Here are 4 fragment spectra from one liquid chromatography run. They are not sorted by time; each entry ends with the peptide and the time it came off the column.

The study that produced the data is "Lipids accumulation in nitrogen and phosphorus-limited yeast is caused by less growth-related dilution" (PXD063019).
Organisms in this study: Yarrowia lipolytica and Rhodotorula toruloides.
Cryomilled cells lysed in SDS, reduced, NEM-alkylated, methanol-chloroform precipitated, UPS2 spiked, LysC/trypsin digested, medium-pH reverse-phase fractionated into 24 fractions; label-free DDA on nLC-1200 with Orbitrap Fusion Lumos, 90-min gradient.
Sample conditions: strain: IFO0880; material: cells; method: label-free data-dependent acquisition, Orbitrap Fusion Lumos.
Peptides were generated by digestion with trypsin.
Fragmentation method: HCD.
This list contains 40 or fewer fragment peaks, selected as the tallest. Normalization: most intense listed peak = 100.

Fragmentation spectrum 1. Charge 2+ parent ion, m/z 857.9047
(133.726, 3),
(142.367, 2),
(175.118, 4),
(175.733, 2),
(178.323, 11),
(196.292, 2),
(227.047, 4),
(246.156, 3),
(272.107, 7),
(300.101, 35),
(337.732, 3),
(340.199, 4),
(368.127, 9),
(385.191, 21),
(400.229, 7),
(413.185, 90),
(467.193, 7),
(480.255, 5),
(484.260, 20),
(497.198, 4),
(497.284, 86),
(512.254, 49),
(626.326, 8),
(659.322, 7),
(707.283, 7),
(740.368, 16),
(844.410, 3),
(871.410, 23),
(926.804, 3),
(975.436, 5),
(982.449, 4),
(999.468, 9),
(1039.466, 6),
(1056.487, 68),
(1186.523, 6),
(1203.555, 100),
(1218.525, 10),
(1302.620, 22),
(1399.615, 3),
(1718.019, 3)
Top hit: C(nem)ALVFGQMNEPPGAR, probability 0.99
Peak assignments:
mz,ion
175.118,y1
246.156,y2
400.229,y4
497.284,y5
626.326,y6
740.368,y7
871.410,y8
999.468,y9
1056.487,y10
1203.555,y11
1302.620,y12
300.101,b2
413.185,b3
512.254,b4
659.322,b5
844.410,b7
975.436,b8
1218.525,b10
480.255,y5-NH3
982.449,y9-NH3
1039.466,y10-NH3
1186.523,y11-NH3
272.107,a2
385.191,a3
484.260,a4
RT: 81.9 min

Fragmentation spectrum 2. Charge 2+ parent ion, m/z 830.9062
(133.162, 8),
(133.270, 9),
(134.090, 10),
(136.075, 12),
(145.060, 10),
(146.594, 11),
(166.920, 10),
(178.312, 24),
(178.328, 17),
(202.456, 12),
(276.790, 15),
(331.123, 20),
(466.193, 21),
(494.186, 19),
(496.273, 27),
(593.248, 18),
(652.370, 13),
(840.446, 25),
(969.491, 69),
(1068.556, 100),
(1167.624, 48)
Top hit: SGADYVVESTGVFTTK, probability 0.99
Peak assignments:
mz,ion
496.273,y4
652.370,y6
840.446,y8
969.491,y9
1068.556,y10
1167.624,y11
145.060,b2
331.123,b4
494.186,b5
593.248,b6
466.193,a5
136.075,imm(Y)
RT: 68.5 min

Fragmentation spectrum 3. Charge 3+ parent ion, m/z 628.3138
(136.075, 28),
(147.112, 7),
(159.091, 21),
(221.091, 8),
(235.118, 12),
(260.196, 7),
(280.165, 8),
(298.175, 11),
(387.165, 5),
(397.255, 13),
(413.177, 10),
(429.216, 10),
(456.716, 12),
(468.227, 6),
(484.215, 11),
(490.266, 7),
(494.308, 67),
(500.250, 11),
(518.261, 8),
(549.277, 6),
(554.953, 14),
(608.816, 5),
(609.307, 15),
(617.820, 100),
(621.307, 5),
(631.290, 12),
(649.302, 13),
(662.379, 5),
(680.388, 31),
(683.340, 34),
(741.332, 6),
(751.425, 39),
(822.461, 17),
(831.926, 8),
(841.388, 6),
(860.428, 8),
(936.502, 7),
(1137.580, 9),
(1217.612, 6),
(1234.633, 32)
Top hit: YGPSLMPGGSNAAWPHIK, probability 0.99
Peak assignments:
mz,ion
147.112,y1
260.196,y2
397.255,y3
494.308,y4
680.388,y5
751.425,y6
822.461,y7
936.502,y8
1137.580,y11
1234.633,y12
617.820,y12++
683.340,y13++
831.926,y16++
554.953,y16+++
860.428,y17++
221.091,b2
518.261,b5
649.302,b6
1217.612,y12-NH3
608.816,y12-H2O++
609.307,y12-NH3++
387.165,b4-H2O
500.250,b5-H2O
631.290,b6-H2O
490.266,a5
621.307,a6
235.118,internal-PH
280.165,internal-PSL-H2O
298.175,internal-PSL
413.177,internal-PGGSN
429.216,internal-PSLM
484.215,internal-PGGSNA
136.075,imm(Y)
159.091,imm(W)
RT: 63.5 min

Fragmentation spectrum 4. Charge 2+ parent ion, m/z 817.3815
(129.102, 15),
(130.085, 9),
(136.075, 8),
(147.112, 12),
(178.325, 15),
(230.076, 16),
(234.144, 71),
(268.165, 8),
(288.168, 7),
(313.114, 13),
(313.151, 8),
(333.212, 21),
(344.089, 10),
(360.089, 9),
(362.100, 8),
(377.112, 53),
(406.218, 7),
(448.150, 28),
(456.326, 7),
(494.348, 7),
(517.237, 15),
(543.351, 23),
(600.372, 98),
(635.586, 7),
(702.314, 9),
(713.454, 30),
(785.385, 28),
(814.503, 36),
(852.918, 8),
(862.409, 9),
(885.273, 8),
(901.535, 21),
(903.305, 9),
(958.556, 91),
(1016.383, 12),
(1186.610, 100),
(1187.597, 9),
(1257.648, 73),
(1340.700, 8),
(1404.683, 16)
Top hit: NDM(ox)AC(nem)GSTIGPLVSK, probability 0.99
Peak assignments:
mz,ion
147.112,y1
234.144,y2
333.212,y3
543.351,y5
600.372,y6
713.454,y7
814.503,y8
901.535,y9
958.556,y10
1186.610,y11
1257.648,y12
1404.683,y13
230.076,b2
377.112,b3
448.150,b4
129.102,y1-H2O
130.085,y1-NH3
313.114,b3-CH4SO
360.089,b3-NH3
903.305,b8-H2O
1016.383,b9-H2O
785.385,precursor-CH4SO++
268.165,internal-IGP
RT: 56.3 min